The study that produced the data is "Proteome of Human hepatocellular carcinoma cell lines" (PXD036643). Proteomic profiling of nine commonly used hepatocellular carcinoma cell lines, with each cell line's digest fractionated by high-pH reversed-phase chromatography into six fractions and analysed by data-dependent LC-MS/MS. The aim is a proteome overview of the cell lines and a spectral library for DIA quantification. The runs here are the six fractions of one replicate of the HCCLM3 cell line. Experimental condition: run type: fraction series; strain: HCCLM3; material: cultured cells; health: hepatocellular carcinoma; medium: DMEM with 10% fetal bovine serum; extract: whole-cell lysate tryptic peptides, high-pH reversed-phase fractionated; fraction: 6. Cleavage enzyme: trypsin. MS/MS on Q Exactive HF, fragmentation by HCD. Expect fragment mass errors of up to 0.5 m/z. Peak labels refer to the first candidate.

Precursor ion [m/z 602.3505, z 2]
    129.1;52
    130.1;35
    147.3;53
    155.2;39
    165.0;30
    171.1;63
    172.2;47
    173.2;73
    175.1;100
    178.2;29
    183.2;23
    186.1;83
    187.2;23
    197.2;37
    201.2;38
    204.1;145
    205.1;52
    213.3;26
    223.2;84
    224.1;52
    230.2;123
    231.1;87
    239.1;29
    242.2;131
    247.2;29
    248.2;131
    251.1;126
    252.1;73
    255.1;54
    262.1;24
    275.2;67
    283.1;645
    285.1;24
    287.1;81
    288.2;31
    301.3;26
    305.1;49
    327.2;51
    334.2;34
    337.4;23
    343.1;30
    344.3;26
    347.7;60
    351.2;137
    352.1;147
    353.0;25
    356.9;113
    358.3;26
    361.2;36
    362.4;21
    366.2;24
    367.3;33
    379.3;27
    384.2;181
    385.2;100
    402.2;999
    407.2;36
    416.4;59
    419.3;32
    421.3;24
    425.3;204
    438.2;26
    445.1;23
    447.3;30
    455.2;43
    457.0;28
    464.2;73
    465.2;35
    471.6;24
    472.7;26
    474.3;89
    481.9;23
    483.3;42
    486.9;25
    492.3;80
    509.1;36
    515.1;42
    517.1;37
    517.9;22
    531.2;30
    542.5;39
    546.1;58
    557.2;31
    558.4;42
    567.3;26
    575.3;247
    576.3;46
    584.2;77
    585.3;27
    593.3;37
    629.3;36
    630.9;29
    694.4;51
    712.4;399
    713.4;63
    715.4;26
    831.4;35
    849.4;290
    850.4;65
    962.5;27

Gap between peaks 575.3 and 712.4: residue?
Measured gap 137.1 versus residue mass 137.1: a match to histidine (H).

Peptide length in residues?
It has 11 residues.

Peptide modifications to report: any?
None to report.

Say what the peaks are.
175.1 -> y1, 361.2 -> y3, 474.3 -> y4, 575.3 -> y5, 712.4 -> y6, 356.9 -> y6++, 849.4 -> y7, 425.3 -> y7++, 962.5 -> y8, 171.1 -> b2, 242.2 -> b3, 492.3 -> b5, 629.3 -> b6, 694.4 -> y6-H2O, 327.2 -> a4, 576.3 -> y5 isotope, 713.4 -> y6 isotope, 850.4 -> y7 isotope

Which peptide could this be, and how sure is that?
LGAIHHTISVR (99%)

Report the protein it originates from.
Neuronal cell adhesion molecule (NRCAM, Q92823), residues 346 to 356.

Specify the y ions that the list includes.
y1, y3, y4, y5, y6, y7 and y8.

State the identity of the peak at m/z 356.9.
At m/z 356.9: y6++, corresponding to the last 6 residues (HTISVR), charge 2+.

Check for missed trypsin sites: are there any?
Count: 0.